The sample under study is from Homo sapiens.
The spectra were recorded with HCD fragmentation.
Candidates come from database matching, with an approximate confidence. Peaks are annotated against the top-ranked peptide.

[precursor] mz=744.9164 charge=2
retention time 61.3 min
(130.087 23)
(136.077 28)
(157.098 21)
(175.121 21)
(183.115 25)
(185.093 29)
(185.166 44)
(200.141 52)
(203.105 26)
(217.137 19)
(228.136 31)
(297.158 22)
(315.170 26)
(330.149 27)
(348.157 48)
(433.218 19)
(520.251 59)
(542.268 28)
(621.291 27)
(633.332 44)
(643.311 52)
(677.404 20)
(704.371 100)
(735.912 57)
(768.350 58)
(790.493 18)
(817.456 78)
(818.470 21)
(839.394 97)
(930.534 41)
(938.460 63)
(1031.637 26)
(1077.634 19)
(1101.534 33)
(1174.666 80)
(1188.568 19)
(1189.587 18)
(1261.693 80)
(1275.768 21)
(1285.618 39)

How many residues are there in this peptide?
Peptide length = 14 residues.

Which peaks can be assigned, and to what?
175.121: y1 | 433.218: y4 | 520.251: y5 | 633.332: y6 | 704.371: y7 | 817.456: y8 | 930.534: y9 | 1174.666: y11 | 1261.693: y12 | 228.136: b2 | 315.170: b3 | 297.158: b3-18 | 542.268: b5-17 | 200.141: a2 | 735.912: precursor-18(2+) | 157.098: internal SP-28 | 185.093: internal SP

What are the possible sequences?
QVSPFLLALSGNSR
ID confidence: confident, 99%

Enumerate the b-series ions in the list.
b2 and b3.

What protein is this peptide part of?
Ribonuclease P protein subunit p14 (RPP14, O95059), residues 106 to 119.

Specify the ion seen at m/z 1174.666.
Identity of m/z 1174.666: y11 - the last 11 residues (PFLLALSGNSR), charge 1+.

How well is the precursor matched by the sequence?
We calculate m/z 744.9121, so the error is +5.8 ppm.